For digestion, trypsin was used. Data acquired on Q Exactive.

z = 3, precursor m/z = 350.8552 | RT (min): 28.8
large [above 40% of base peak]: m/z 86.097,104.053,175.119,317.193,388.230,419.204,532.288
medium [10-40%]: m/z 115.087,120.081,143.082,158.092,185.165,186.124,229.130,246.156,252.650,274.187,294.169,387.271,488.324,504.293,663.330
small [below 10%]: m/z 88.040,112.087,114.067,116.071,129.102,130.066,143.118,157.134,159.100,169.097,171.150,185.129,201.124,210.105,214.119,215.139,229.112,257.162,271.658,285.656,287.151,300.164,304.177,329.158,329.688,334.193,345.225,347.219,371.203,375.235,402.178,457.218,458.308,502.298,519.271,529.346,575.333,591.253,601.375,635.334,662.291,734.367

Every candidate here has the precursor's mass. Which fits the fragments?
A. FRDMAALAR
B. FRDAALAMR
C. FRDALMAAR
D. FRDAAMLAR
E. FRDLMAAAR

E, which is FRDLMAAAR. Matched b and y ions: 5 for A, 4 for B, 8 for C, 5 for D and 12 for E.

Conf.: 0.99
Assigned peaks: 86.097 (immonium L/I) | 88.040 (immonium D) | 104.053 (immonium M) | 112.087 (immonium R-NH3) | 115.087 (int AA-CO) | 120.081 (immonium F) | 143.082 (int AA) | 158.092 (y1-NH3) | 159.100 (y3²⁺) | 175.119 (y1) | 210.105 (b3²⁺) | 214.119 (int AAA) | 229.130 (y2-NH3) | 246.156 (y2) | 287.151 (b2-NH3) | 300.164 (y3-NH3) | 304.177 (b2) | 317.193 (y3) | 371.203 (y4-NH3) | 388.230 (y4) | 402.178 (b3-NH3) | 419.204 (b3) | 504.293 (a4) | 519.271 (y5) | 532.288 (b4) | 635.334 (a5) | 663.330 (b5) | 734.367 (b6)